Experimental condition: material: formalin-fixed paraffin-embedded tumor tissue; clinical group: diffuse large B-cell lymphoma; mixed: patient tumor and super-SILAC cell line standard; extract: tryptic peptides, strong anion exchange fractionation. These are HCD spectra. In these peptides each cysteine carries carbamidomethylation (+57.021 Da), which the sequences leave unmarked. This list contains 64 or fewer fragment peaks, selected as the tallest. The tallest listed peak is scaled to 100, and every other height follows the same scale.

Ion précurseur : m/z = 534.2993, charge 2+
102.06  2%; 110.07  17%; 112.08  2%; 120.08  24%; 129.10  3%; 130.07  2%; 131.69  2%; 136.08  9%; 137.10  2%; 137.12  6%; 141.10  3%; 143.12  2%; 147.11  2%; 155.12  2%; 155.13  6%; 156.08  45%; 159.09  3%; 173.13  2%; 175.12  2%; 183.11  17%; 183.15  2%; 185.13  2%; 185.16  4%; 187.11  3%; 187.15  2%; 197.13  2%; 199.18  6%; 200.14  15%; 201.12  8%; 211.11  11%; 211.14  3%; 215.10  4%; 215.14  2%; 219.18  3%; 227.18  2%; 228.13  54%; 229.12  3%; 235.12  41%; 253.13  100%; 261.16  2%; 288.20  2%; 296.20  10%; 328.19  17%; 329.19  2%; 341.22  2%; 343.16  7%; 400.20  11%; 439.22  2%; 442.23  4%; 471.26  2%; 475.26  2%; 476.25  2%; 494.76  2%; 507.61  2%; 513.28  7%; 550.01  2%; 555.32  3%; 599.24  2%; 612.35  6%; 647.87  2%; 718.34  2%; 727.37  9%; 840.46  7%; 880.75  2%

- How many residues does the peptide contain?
  9 amino acid residues.

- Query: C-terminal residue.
  Histidine [H].

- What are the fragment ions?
  253.13 -> y2 | 228.13 -> b2 | 156.08 -> y1 | 235.12 -> y2-H2O | 120.08 -> imm(F) | 328.19 -> int(IDV) | 110.07 -> imm(H) | 200.14 -> a2 | 211.11 -> b2-NH3 | 400.20 -> y3 | 727.37 -> y6 | 201.12 -> int(ID-CO) | 343.16 -> int(NID) | 513.28 -> y4 | 840.46 -> y7 | 612.35 -> y5 | 215.10 -> int(DV) | 187.11 -> int(DV-CO) | 229.12 -> int(ID) | 555.32 -> b5 | 439.22 -> b4-NH3 | 261.16 -> int(LF) | 341.22 -> b3

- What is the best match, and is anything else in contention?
  INIDVLFPH
Estimated probability: 99%